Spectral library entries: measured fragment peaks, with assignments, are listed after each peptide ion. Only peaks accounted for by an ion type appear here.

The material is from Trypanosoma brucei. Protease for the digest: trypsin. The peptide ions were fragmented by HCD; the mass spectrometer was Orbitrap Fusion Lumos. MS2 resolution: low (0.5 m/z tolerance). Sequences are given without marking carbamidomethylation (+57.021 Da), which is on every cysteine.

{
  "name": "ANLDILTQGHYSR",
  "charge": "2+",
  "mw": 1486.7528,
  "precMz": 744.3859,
  "productMz": [136.09, 157.12, 158.08, 169.05, 175.13, 186.10, 244.18, 299.20, 397.21, 414.26, 425.24, 499.30, 510.29, 527.29, 545.33, 562.34, 619.33, 652.05, 735.44, 747.42, 848.45, 849.47, 961.57, 962.49, 1074.61, 1075.57, 1189.63, 1190.62],
  "I": [622, 207, 273, 335, 478, 865, 381, 269, 328, 584, 200, 196, 195, 198, 233, 208, 440, 215, 233, 281, 999, 422, 891, 422, 414, 231, 683, 272],
  "label": ["Y immonium", "y1-H2O", "a2 or y1-NH3", "b2-NH3", "y1", "b2", "y2-H2O", "b3", "b4-NH3", "b4", "y3", "a5", "b5-NH3", "b5", "y4-NH3", "y4", "y5", "y11++", "prec-H2O++", "y6", "y7", "y7 13C", "y8", "y8 13C", "y9", "y9 13C", "y10", "y10 13C"]
}
Match confidence: confident

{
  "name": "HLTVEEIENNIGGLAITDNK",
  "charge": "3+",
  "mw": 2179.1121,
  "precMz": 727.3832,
  "productMz": [226.58, 251.53, 352.45, 355.45, 358.32, 376.46, 433.43, 451.48, 459.42, 477.44, 478.46, 572.58, 580.50, 590.72, 661.54, 662.51, 681.55, 691.52, 709.56, 710.50, 774.57, 794.57, 804.63, 822.57, 823.57, 831.62, 832.61, 871.62, 888.63, 889.57, 933.61, 951.61, 952.59, 1001.67, 1002.63, 1065.66, 1066.62, 1179.65, 1180.63],
  "I": [147, 345, 102, 67, 76, 152, 93, 122, 84, 548, 111, 82, 215, 561, 279, 99, 75, 109, 795, 288, 62, 77, 116, 428, 192, 148, 66, 63, 999, 477, 60, 301, 167, 110, 63, 170, 117, 300, 212],
  "label": ["b4++", "b2", "b3", "b6++", "y3-H2O", "y3", "b4-H2O", "b4", "y4-H2O", "y4", "y4 13C", "y5-H2O", "b5", "b10++", "y6", "y6 13C", "a6", "b6-H2O", "b6", "b6 13C", "y7", "a7", "b7-H2O", "b7", "b7 13C", "y8", "y8 13C", "y9-NH3", "y9", "y9 13C", "b8-H2O", "b8", "b8 13C", "y10", "y10 13C", "b9", "b9 13C", "b10", "b10 13C"]
}
Match confidence: confident

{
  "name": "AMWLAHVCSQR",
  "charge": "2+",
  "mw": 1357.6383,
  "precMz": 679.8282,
  "productMz": [158.14, 159.09, 175.15, 185.15, 203.13, 361.25, 389.22, 393.86, 429.22, 550.30, 649.42, 671.17, 786.42, 787.38, 857.46, 858.47, 970.56],
  "I": [220, 999, 654, 133, 141, 136, 233, 229, 157, 186, 323, 804, 403, 153, 475, 204, 213],
  "label": ["y1-NH3", "W immonium", "y1 or a2", "b2-H2O", "b2", "a3", "b3", "y6++", "y7++", "y4", "y5", "prec-H2O++", "y6", "y6 13C", "y7", "y7 13C", "y8"]
}
Match confidence: confident